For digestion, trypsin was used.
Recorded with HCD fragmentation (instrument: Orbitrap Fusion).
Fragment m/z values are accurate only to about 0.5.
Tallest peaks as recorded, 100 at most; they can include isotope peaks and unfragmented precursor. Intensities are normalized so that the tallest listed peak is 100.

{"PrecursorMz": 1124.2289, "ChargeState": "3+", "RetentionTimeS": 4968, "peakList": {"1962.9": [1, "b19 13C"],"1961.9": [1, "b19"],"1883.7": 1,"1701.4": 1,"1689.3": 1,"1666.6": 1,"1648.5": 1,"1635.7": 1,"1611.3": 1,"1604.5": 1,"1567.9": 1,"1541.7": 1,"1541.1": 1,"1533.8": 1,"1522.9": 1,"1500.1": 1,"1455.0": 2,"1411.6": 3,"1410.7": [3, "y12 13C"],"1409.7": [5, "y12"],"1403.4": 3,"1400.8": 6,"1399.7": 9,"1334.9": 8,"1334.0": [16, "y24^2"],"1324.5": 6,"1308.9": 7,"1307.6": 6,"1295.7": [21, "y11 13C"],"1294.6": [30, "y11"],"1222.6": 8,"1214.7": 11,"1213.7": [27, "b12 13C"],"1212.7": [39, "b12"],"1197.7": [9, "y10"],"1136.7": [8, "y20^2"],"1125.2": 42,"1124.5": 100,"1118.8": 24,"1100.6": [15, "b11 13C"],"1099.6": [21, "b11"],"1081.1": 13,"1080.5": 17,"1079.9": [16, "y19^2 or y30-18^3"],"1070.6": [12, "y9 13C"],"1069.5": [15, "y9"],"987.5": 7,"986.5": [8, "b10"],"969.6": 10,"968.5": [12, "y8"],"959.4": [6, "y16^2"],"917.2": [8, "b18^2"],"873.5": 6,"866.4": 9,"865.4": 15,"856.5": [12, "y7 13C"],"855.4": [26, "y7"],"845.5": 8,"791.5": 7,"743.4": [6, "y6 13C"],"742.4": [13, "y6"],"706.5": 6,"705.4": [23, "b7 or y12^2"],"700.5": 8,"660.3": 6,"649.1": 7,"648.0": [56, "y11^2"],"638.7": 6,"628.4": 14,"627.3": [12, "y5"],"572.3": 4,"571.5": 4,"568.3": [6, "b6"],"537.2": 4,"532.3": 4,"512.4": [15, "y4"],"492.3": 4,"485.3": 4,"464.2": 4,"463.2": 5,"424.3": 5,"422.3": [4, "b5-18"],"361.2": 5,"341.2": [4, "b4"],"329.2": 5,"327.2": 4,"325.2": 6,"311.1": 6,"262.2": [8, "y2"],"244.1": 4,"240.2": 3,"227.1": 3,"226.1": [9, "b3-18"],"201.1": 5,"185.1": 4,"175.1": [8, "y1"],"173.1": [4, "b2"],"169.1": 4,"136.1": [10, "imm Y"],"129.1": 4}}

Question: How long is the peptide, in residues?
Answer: Residue count: 31.

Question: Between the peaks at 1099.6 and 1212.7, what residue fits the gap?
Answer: The observed gap, 113.1, agrees with the residue mass of leucine or isoleucine (L/I), 113.1.

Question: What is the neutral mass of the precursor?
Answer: 3369.665 Da, obtained as 3 × (m/z − 1.00728).

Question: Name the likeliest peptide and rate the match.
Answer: DGAPVQHPLALLPSGSYEEDPQTILDDHLSR
Assignment confidence: 0.98

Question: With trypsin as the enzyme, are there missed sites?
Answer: There are none.

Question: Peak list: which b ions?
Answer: b2, b4, b6, b10, b11, b12, b18 and b19.

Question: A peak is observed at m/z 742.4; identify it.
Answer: At m/z 742.4 the ion is y6, which denotes the last 6 residues (DDHLSR), charge 1+.